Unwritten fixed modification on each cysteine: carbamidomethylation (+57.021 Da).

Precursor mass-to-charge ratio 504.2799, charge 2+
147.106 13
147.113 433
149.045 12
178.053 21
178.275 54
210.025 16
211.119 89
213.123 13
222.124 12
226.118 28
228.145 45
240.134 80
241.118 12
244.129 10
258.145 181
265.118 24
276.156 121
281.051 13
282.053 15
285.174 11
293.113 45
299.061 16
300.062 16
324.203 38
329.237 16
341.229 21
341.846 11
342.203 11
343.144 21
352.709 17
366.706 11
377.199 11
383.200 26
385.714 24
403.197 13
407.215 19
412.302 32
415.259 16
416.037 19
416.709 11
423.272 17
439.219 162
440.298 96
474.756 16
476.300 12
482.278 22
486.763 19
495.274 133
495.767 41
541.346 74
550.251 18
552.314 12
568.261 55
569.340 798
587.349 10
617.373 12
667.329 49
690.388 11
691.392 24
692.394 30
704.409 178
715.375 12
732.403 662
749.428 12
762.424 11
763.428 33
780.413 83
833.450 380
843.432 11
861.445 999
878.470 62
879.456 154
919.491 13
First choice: ARIVEYEK
Probability correct: 0.99
Mods: none
Error: +0.5 ppm
Explained intensity: 83%
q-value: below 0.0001
Protein match: ATP synthase peripheral stalk subunit d, mitochondrial (ATP5PD, O75947)
Residues: 110-117
Species: Homo sapiens
Order taken from the database: A1-R2
Labelled peaks: [(147.113, "y1"), (211.119, "b2-NH3"), (228.145, "b2"), (258.145, "y2-H2O"), (265.118, "int. EY-CO"), (276.156, "y2"), (285.174, "b5++"), (293.113, "int. EY"), (324.203, "b3-NH3"), (341.229, "b3"), (342.203, "int. IVE"), (366.706, "b6++"), (412.302, "a4"), (423.272, "b4-NH3"), (439.219, "y3"), (440.298, "b4"), (495.274, "p-H2O++"), (495.767, "p-NH3++"), (541.346, "a5"), (550.251, "y4-H2O"), (552.314, "b5-NH3"), (568.261, "y4"), (569.340, "b5"), (667.329, "y5"), (704.409, "a6"), (715.375, "b6-NH3"), (732.403, "b6"), (780.413, "y6"), (833.450, "a7"), (843.432, "b7-H2O"), (861.445, "b7"), (919.491, "y7-NH3")]

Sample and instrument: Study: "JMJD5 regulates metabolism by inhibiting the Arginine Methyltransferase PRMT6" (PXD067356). The study's record names Homo sapiens and Mus musculus. Sample conditions: genotype: JMJD5 catalytically dead mutant. Peptides were generated by digestion with trypsin. Setup: Orbitrap Fusion Lumos, HCD.